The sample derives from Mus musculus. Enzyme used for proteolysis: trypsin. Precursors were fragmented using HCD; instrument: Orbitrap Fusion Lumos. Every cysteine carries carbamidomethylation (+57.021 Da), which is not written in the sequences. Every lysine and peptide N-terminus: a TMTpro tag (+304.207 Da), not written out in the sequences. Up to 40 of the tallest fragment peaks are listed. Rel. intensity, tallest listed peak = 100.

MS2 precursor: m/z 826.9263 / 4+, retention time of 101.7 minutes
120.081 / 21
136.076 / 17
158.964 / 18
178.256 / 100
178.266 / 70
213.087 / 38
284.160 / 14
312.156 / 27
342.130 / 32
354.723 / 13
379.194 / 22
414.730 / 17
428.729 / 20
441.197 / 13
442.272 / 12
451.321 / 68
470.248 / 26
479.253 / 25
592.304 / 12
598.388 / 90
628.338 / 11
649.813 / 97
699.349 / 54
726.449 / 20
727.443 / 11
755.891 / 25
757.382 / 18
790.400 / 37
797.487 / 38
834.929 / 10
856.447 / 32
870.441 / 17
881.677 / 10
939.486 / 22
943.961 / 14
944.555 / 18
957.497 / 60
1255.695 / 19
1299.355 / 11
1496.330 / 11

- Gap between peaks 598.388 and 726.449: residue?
  Gap: 128.061 | Match: glutamine (Q) | Residue mass: 128.059

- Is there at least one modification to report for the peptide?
  Yes, list oxidation on M15.

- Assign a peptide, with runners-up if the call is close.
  {"HGEEVTPEDVLSAAM[Oxidation]YPDVFAQFK": 0.99}

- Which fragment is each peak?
  120.081 (imm. F) | 136.076 (imm. Y) | 213.087 (int PD) | 312.156 (int PDV) | 342.130 (int PED) | 379.194 (b4 2+) | 428.729 (b5 2+) | 441.197 (int PEDV) | 442.272 (b1) | 451.321 (y1) | 470.248 (b6-H2O 2+) | 479.253 (b6 2+) | 592.304 (b8 2+) | 598.388 (y2) | 628.338 (b3) | 649.813 (b9 2+) | 699.349 (b10 2+) | 726.449 (y3) | 755.891 (b11 2+) | 757.382 (b4) | 790.400 (b12-H2O 2+) | 797.487 (y4) | 834.929 (b13 2+) | 856.447 (b5) | 870.441 (b14 2+) | 939.486 (b6-H2O) | 943.961 (b15 2+) | 944.555 (y5) | 957.497 (b6) | 1255.695 (y8)

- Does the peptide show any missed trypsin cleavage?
  It has none.

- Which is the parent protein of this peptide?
  Pyruvate carboxylase, mitochondrial (Pc, Q05920), residues 998 to 1021 (shared; other genes: 1).

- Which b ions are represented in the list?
  b1, b3, b4, b5, b6, b8, b9, b10, b11, b13, b14 and b15.

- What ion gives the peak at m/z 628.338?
  Identity of m/z 628.338: b3 - the first 3 residues (HGE), charge 1+.